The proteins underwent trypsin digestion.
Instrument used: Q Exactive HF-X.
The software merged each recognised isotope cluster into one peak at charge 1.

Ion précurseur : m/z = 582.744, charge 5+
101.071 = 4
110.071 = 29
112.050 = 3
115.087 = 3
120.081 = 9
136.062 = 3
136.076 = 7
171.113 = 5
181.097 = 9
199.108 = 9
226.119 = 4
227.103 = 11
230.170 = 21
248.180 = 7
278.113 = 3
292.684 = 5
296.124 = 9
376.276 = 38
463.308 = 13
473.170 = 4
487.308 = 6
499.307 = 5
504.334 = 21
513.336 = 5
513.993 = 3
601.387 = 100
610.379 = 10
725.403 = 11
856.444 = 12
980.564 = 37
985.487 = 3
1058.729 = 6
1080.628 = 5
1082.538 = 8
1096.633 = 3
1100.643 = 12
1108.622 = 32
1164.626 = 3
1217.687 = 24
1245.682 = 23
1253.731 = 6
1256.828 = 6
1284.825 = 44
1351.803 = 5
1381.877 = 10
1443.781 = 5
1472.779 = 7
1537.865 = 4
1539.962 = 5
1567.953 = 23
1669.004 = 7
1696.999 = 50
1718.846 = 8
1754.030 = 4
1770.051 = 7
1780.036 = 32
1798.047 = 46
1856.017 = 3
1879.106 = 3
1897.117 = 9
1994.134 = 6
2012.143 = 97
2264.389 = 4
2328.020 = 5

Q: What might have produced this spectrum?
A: {"[+229.1629]-K[+229.1629]K[+229.1629]NPEPWETVDPTVPQK[+229.1629]": 0.99}

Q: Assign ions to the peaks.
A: 376.276 y1 | 504.334 y2 | 601.387 y3 | 1058.729 b3 | 1284.825 b5 | 1381.877 b6 | 1567.953 b7 | 1696.999 b8 | 1798.047 b9 | 1897.117 b10 | 2012.143 b11 | 487.308 y2-NH3 | 292.684 y3-NH3^2 | 1780.036 b9-H2O | 1879.106 b10-H2O | 1994.134 b11-H2O | 1256.828 a5 | 1539.962 a7 | 1669.004 a8 | 1770.051 a9 | 171.113 int PT-CO | 181.097 int PT-H2O | 199.108 int PT | 226.119 int PQ | 227.103 int PE | 101.071 Q immonium | 230.170 tag ion

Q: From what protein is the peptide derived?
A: Normal mucosa of esophagus-specific gene 1 protein (NMES1, Q9C002), residues 45 to 61.

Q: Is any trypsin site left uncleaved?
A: The sequence shows 2: after K1 and K2.

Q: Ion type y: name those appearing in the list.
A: y1, y2 and y3.

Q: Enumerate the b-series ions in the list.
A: b3, b5, b6, b7, b8, b9, b10 and b11.